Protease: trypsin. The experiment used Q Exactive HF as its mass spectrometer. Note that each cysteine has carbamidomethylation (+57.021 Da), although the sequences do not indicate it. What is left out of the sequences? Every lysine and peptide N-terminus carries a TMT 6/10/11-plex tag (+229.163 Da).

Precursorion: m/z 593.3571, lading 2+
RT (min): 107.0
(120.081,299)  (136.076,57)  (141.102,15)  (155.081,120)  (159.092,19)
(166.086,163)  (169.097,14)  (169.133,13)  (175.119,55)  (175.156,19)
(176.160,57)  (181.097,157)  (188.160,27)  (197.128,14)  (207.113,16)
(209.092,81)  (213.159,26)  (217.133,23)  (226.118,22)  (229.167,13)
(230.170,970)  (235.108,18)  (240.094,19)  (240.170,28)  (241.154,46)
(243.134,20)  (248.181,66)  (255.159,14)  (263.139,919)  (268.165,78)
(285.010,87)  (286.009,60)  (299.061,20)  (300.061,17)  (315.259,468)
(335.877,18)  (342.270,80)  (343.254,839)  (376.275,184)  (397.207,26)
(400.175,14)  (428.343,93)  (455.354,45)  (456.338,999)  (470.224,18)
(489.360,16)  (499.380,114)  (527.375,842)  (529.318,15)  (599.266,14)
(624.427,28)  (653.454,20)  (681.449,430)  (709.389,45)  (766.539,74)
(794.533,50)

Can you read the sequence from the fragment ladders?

The precursor, m/z 593.3571 with charge state 2+, has neutral mass 1184.700 Da.

The b series is read from the N-terminus and starts from a proton (1.007):
b1 343.254: +342.247 = L/I with the terminal +229.16
b2 456.338: +113.084 = L/I
b3 527.375: +71.037 = A
b4 624.427: +97.052 = P
b5 681.449: +57.022 = G
b6 794.533: +113.084 = L/I
What is left from the last b ion to MH+ less water: 373.16 = an unread stretch

Reading, N- to C-terminus: LLAPGL{373.16} (unresolved stretches are given as masses). Mass does not tell L from I, so L stands for either.

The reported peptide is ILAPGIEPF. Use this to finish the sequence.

373.16 Da is EPF, whose residues add up to 373.164.
The whole peptide comes to 1184.701 Da, against 1184.700 measured.

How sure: secure
Peak assignments: 120.08 is immonium F, 141.10 is int. AP-CO, 155.08 is int. PG, 166.09 is y1, 169.10 is int. AP, 226.12 is int. APG, 230.17 is tag ion, 243.13 is int. IE, 263.14 is y2, 268.17 is int. PGI, 315.26 is a1, 343.25 is b1, 397.21 is int. PGIE, 428.34 is a2, 456.34 is b2, 499.38 is a3, 527.38 is b3, 624.43 is b4, 653.45 is a5, 681.45 is b5, 766.54 is a6, 794.53 is b6